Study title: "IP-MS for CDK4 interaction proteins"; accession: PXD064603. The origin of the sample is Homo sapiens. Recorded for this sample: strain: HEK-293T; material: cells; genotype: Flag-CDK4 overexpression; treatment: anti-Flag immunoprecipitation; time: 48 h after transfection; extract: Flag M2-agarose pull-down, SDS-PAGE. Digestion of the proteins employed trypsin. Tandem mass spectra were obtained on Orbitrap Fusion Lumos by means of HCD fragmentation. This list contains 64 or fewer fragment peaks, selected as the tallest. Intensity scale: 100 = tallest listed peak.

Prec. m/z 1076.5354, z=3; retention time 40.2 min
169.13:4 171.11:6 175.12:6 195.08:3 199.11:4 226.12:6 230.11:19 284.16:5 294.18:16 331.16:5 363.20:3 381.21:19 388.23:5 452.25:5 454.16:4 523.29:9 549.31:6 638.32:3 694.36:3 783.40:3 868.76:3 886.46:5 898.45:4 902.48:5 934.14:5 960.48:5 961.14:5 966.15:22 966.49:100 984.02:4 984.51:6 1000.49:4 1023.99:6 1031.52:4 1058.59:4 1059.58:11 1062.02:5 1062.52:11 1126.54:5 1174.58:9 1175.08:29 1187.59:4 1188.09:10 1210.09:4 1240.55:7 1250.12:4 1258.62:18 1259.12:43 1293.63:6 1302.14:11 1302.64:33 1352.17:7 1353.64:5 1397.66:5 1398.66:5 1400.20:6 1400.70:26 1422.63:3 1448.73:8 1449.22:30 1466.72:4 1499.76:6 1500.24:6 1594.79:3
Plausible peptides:
* TQTPPVSPAPQ[+0.9840]PTEERLPSSPVYEDAASFK	favoured
* TQTPPVSPAPQPTEERLPSSPVYEDAASFK via the M+1 peak	outside chance
Species: Homo sapiens
Fragment assignments (best match): 294.18 -> y2+ +FK, 381.21 -> y3+ +S, 452.25 -> y4+ +A, 523.29 -> y5+ +A, 638.32 -> y6+ +D, 1126.54 -> y10+, 1397.66 -> y13+ +PSS, 898.45 -> y16++ +ERL, 1062.02 -> y19++ +PTE, 1175.08 -> y21++ +PQ[+0.9840], 1259.12 -> y23++ +PA, 1302.64 -> y24++ +S, 1352.17 -> y25++ +V, 1400.70 -> y26++ +P, 1449.22 -> y27++ +P, 966.49 -> y27+++, 1499.76 -> y28++ +T, 230.11 -> b2+ +TQ, 331.16 -> b3+ +T, 363.20 -> y3-H2O+, 1250.12 -> y23-H2O++, 1293.63 -> y24-H2O++, 171.11 -> TP-CO internal, 199.11 -> TP internal, 284.16 -> PVS internal, 549.31 -> PPVSPA internal, 1062.52 -> y19++ iso1, 1398.66 -> y13+ iso1